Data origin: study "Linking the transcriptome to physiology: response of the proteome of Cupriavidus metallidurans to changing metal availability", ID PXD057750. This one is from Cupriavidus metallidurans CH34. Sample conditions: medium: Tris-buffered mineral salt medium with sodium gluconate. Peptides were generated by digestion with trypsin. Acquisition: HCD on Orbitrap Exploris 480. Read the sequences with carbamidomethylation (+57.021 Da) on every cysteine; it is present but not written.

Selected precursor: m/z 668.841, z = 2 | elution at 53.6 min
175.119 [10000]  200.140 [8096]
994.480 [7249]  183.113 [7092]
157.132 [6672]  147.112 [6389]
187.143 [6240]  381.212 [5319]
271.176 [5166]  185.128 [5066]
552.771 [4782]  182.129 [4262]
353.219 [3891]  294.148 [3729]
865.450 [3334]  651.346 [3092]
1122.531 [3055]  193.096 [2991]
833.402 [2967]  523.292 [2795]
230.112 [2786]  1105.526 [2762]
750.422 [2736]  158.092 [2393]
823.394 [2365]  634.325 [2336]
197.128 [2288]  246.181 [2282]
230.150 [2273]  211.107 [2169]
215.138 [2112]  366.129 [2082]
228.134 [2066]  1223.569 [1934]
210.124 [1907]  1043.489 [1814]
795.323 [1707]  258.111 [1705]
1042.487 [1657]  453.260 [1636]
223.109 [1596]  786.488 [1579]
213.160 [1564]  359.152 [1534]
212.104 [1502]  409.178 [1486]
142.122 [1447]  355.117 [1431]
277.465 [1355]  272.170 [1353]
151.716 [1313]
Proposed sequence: ITQEDVQNYVK
Chance of being right: 99%
PTMs: none | Formula: C58H93N15O21 | Bonds covered: 9 of 10 | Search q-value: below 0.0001 | Protein match: Acetyltransferase component of pyruvate dehydrogenase complex (aceF, Q1LP43) | Residues: 279-289 | Protein's organism: Cupriavidus metallidurans | Residues whose order the peaks leave open: N8-Y9
Peak annotations: 147.112: y1, 187.143: a2, 197.128: b2-H2O, 215.138: b2, 246.181: y2, 523.292: y4, 552.771: y9-H2O^2, 634.325: y5-NH3, 651.346: y5, 750.422: y6, 865.450: y7, 994.480: y8, 1105.526: y9-NH3, 1122.531: y9, 1223.569: y10